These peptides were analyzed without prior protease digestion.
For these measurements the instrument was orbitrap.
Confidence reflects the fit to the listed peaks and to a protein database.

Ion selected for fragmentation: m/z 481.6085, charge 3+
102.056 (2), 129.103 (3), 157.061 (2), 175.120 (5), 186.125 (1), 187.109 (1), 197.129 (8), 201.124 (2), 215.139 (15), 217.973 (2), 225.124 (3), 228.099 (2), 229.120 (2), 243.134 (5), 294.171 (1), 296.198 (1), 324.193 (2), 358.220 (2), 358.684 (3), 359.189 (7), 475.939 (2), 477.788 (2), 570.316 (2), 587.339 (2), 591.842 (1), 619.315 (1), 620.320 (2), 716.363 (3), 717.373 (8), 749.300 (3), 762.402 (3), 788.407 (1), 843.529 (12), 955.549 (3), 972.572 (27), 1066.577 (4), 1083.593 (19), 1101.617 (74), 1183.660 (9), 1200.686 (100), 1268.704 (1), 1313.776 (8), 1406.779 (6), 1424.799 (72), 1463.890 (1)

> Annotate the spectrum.
mz,ion
102.056,a1
175.120,y1
201.124,int VE-CO
215.139,a2
225.124,b2-H2O
229.120,int VE
243.134,b2
294.171,y4++
324.193,b3-H2O
358.220,y5++
477.788,y7-H2O++
570.316,y4-NH3
587.339,y4
591.842,y9-H2O++
843.529,y6
955.549,y7-NH3
972.572,y7
1101.617,y8
1183.660,y9-NH3
1200.686,y9
1268.704,b10
1313.776,y10

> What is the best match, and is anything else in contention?
- ELVEEKKQQRR 99%

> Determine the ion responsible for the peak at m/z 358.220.
m/z 358.220 is due to y5++, that is, the last 5 residues (KQQRR), charge 2+.

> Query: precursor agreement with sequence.
The theoretical value, m/z 481.6073, yields a relative error of +2.5 ppm.

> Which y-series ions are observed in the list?
y1, y4, y5, y6, y7, y8, y9 and y10.

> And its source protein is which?
Protein AATF (AATF, Q9NY61), residues 325 to 335.